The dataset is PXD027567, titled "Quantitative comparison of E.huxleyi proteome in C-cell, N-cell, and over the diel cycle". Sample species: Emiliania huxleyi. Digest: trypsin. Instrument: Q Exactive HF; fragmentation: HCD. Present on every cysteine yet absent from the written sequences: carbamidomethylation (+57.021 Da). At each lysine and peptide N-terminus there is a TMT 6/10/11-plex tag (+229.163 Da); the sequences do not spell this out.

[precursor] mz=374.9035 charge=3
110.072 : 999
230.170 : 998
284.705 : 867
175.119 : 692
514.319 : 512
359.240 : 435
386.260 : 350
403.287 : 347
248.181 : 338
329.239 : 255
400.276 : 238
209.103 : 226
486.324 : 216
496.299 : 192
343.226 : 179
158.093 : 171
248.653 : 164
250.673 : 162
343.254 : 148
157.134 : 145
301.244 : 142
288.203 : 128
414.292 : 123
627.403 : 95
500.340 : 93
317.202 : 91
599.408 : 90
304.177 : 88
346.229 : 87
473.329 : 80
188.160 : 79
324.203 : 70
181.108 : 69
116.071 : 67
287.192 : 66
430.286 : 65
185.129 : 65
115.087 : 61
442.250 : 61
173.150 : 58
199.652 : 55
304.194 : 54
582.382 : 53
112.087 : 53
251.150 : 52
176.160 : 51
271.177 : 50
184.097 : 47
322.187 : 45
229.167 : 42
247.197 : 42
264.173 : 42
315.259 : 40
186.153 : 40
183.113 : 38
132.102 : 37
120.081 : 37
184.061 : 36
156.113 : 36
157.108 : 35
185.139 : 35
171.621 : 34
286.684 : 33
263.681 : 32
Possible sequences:
1) VGQLHALR (prob. 99%)
Modifications: only the fixed ones
Elemental formula: C47[13C]4H88N15[15N]O12
Theoretical neutral mass: 1121.6872 Da
Mass error: +1.3 ppm
Explained intensity: 60%
Backbone bonds with an ion: 7 of 7
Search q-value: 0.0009
Residues whose order the peaks leave open: none
Peak identities: Imm-H (110.072), Imm-R-NH3 (112.087), y1-H2O (157.108), internal-AL-CO (157.134), y1-NH3 (158.093), y1 (175.119), internal-HA-CO (181.108), internal-AL (185.129), internal-HA (209.103), whole tag (230.170), y4 2+ (248.653), internal-LH (251.150), y2-NH3 (271.177), y2 (288.203), a1 (301.244), internal-LHA (322.187), b1 (329.239), y3 (359.240), b2 (386.260), a3 (486.324), y4 (496.299), b3 (514.319), a4 (599.408), b4 (627.403)